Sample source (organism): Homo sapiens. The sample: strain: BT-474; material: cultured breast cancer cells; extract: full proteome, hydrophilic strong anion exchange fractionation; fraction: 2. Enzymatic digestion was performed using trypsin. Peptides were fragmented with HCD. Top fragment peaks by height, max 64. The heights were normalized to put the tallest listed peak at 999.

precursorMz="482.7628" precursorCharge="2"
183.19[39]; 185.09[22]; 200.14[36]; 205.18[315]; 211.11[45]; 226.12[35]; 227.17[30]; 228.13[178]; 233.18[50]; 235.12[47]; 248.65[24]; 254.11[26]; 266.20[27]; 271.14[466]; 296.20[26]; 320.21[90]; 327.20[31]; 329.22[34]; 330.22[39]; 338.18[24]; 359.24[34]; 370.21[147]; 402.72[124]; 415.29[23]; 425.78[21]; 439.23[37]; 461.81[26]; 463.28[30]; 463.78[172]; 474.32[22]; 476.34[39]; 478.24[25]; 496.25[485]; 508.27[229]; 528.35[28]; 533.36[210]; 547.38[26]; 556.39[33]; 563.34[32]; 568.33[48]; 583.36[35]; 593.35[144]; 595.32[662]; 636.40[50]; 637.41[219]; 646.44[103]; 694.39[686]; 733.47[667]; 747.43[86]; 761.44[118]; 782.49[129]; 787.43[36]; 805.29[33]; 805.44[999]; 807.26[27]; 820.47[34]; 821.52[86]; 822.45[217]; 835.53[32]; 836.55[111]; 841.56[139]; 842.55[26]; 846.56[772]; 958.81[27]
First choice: (+43.01)-VQVVGTYR
Confidence in the match: high, 99%
Calculated mass: 963.5138 Da
Precursor error: -2.8 ppm
Backbone bonds with an ion: 6 of 7
Order not fixed by the main ion series: Y7-R8
Assigned peaks: 338.18 [y2], 439.23 [y3], 496.25 [y4], 595.32 [y5], 694.39 [y6], 822.45 [y7], 271.14 [b2], 370.21 [b3], 478.24 [y4-18], 402.72 [y7-18^2], 254.11 [b2-17], 327.20 [int. QVV]